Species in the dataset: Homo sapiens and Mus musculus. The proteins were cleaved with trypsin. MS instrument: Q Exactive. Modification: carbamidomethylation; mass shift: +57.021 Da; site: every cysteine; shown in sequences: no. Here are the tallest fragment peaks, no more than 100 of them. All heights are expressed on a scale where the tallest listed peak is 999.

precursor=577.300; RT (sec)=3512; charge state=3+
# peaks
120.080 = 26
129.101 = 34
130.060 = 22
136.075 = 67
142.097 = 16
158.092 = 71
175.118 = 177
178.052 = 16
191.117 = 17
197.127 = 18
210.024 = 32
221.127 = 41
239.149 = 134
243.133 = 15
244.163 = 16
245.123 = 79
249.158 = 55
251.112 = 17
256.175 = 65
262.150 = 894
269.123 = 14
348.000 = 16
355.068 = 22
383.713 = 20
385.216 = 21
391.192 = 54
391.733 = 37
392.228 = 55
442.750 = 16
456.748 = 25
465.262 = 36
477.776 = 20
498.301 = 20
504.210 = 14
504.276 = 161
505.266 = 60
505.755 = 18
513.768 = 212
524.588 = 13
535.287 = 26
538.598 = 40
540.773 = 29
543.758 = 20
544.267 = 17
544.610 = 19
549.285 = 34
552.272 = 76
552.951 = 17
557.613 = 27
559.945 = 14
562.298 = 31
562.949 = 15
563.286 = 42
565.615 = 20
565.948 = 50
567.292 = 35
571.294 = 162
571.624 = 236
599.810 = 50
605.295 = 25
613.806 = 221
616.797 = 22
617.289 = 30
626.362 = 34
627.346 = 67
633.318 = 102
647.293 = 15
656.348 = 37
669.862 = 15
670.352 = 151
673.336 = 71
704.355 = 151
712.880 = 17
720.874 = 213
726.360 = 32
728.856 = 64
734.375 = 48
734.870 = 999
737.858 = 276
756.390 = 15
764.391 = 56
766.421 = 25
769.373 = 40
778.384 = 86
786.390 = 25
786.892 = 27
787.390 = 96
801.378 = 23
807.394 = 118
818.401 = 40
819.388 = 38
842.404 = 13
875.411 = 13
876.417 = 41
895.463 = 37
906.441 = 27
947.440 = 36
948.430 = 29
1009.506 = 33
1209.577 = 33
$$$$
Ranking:
#1 VRQ[Deamidated]LERENAELESR, near certain, 99%
Molecular formula: C70H120N24O27; Bond coverage: 12 of 13; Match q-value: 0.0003; Protein's organism: Homo sapiens; Order not fixed by the main ion series: V1-R2
Fragment annotation: [(120.080, "b2-NH3++"), (158.092, "y1-NH3"), (175.118, "y1"), (239.149, "b2-NH3"), (243.133, "int. Q[Deamidated]L"), (245.123, "y2-NH3"), (256.175, "b2"), (262.150, "y2"), (383.713, "b6-NH3++"), (385.216, "b3"), (391.192, "y3"), (392.228, "b6++"), (456.748, "b7++"), (498.301, "b4"), (504.276, "y4"), (513.768, "b8++"), (540.773, "b9-NH3++"), (543.758, "y9-NH3++"), (549.285, "b9++"), (552.272, "y9++"), (571.294, "precursor-H2O+++"), (571.624, "precursor-NH3+++"), (605.295, "b10-NH3++"), (613.806, "b10++"), (616.797, "y10++"), (627.346, "b5"), (633.318, "y5"), (670.352, "b11++"), (673.336, "y11++"), (704.355, "y6"), (726.360, "b12-NH3++"), (728.856, "y12-H2O++"), (734.870, "b12++"), (737.858, "y12++"), (766.421, "b6-NH3"), (778.384, "b13++"), (801.378, "y7-NH3"), (807.394, "y13-NH3++"), (818.401, "y7"), (895.463, "b7-NH3"), (947.440, "y8"), (1009.506, "b8-NH3"), (1209.577, "b10-NH3")]